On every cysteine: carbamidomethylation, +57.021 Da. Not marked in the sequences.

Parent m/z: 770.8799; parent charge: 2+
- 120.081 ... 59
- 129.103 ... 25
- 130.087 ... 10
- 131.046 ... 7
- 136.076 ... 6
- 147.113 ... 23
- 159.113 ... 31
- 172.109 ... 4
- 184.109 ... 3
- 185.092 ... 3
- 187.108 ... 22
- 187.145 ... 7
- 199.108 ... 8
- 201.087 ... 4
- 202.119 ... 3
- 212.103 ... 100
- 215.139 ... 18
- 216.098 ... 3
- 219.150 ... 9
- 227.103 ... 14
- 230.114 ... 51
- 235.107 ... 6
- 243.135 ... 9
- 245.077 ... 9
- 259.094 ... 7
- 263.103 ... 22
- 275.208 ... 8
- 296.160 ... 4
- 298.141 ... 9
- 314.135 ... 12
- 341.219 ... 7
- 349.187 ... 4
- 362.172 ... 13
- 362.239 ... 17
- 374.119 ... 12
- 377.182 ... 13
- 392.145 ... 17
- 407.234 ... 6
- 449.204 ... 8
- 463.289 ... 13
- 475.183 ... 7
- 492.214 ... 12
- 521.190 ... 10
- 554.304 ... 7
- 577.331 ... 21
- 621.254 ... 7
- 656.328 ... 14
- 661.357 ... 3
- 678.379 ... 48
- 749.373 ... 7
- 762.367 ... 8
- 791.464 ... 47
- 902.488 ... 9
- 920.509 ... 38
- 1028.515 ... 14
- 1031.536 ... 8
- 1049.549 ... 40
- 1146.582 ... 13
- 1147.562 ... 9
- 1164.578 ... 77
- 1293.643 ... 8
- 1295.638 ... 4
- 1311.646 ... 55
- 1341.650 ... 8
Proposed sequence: (carb)-SVFDEELTNTSKK
Estimated probability: 99%
Runners-up: nothing close
Mods: carbamylation on the N-terminus; Formula: C65H105N17O26; Theoretical neutral mass: 1539.7417 Da; Precursor mass error: +2.3 ppm; Bond coverage: 12 of 12; From protein: Probable ATP-dependent RNA helicase DDX27 (DDX27, Q96GQ7); Residues: 715-727; Protein's organism: Homo sapiens; Measured neutral mass: 1539.745 Da
Marked peaks: 120.081 immonium F; 129.103 y1-18; 130.087 y1-17; 131.046 b1; 147.113 y1; 187.145 internal LT-28; 202.119 a2; 212.103 b2-18; 215.139 internal LT; 216.098 internal TN; 230.114 b2; 235.107 internal FD-28; 243.135 internal EL; 245.077 internal DE; 259.094 internal EE; 263.103 internal FD; 275.208 y2; 349.187 a3; 362.172 internal VFD; 362.239 y3; 374.119 internal DEE; 377.182 b3; 392.145 internal FDE; 463.289 y4; 492.214 b4; 521.190 internal FDEE; 577.331 y5; 621.254 b5; 656.328 y11(2+); 661.357 y6-17; 678.379 y6; 762.367 precursor-17(2+); 791.464 y7; 902.488 y8-18; 920.509 y8; 1031.536 y9-18; 1049.549 y9; 1164.578 y10; 1293.643 y11-18; 1311.646 y11

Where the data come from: Sample from Homo sapiens. The sample: strain: HEK293T; material: cells; method: Q Exactive, data-dependent MS/MS. The enzyme used for digestion was trypsin. The data were collected using HCD fragmentation.